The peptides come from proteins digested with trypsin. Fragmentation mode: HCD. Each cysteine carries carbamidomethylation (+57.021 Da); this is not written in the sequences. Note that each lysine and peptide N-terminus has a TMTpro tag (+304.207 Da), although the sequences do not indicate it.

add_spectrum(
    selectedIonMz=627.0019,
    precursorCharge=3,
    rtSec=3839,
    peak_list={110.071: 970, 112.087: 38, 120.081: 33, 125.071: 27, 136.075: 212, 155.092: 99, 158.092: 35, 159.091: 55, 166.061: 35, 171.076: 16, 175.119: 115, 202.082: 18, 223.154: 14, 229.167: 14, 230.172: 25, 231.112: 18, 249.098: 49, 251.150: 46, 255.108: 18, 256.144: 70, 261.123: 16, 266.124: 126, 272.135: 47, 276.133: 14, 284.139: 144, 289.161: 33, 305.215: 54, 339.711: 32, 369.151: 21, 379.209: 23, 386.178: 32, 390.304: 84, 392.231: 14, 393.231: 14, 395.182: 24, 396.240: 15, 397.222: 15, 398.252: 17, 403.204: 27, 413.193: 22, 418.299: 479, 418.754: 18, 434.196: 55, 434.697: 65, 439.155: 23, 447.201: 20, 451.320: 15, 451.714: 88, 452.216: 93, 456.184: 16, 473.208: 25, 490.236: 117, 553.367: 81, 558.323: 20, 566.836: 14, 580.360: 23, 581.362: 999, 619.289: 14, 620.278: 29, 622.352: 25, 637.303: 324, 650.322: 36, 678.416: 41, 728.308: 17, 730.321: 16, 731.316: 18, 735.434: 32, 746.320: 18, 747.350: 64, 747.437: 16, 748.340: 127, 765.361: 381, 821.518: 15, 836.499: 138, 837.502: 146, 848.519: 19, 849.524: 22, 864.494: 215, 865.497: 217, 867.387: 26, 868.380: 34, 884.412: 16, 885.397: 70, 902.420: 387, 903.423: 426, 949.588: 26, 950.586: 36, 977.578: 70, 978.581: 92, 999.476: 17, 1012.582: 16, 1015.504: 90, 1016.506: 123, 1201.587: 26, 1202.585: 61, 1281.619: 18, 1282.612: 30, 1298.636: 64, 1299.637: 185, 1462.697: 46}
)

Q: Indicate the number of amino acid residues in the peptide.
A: The peptide is 12 residues long.

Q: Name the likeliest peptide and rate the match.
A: LYPWIHQFSNNR (confident, 99%)

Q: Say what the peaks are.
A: 110.071 [H immonium]; 112.087 [R-NH3 immonium]; 120.081 [F immonium]; 136.075 [Y immonium]; 158.092 [y1-NH3]; 159.091 [W immonium]; 175.119 [y1]; 202.082 [int SN]; 223.154 [int IH-CO]; 251.150 [int IH]; 256.144 [int PW-CO]; 261.123 [int YP]; 266.124 [int HQ]; 272.135 [y2-NH3]; 276.133 [int QF]; 284.139 [int PW]; 289.161 [y2]; 305.215 [cleaved tag]; 379.209 [int IHQ]; 386.178 [y3-NH3]; 390.304 [a1]; 397.222 [int PWI]; 403.204 [y3]; 413.193 [int HQF]; 418.299 [b1]; 447.201 [int YPW]; 451.714 [y7++]; 452.216 [y7++ iso1]; 473.208 [y4-NH3]; 490.236 [y4]; 553.367 [a2]; 581.362 [b2]; 619.289 [y5-H2O]; 620.278 [y5-NH3]; 637.303 [y5]; 678.416 [b3]; 747.350 [y6-H2O]; 748.340 [y6-NH3]; 765.361 [y6]; 836.499 [a4]; 837.502 [a4 iso1]; 864.494 [b4]; 865.497 [b4 iso1]; 884.412 [y7-H2O]; 885.397 [y7-NH3]; 902.420 [y7]; 903.423 [y7 iso1]; 949.588 [a5]; 977.578 [b5]; 1015.504 [y8]; 1201.587 [y9]; 1281.619 [y10-NH3]; 1298.636 [y10]